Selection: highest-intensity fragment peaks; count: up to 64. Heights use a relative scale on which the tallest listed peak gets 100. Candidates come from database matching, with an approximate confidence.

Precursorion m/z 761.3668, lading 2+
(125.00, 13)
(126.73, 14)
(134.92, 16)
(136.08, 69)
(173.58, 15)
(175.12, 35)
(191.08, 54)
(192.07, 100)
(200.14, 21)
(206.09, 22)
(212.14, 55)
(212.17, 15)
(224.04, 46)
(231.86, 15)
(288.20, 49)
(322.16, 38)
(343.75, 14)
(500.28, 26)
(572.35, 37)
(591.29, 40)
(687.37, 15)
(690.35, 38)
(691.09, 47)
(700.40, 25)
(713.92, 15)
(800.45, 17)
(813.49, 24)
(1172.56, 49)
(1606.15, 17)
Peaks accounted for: 136.08 -> imm Y, 175.12 -> y(1), 288.20 -> y(2), 322.16 -> a(2), 500.28 -> y(4), 700.40 -> y(6), 813.49 -> y(7), 1172.56 -> y(10)
Sequence: YWDEDIVTPDIR, probability 0.99
Modified residues: none
Chemical formula: C69H100N16O23
Calculated mass: 1520.7147 Da
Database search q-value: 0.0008
Protein match: o-succinylbenzoate synthase (menC, O34514)
Protein positions: 323-334
Organism: Bacillus subtilis

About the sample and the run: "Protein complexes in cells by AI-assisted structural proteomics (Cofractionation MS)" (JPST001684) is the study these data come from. Species: Bacillus subtilis subsp. subtilis str. 168. Recorded for this sample: strain: 168. The protein sample was treated with trypsin for digestion. Spectrometer: Q Exactive.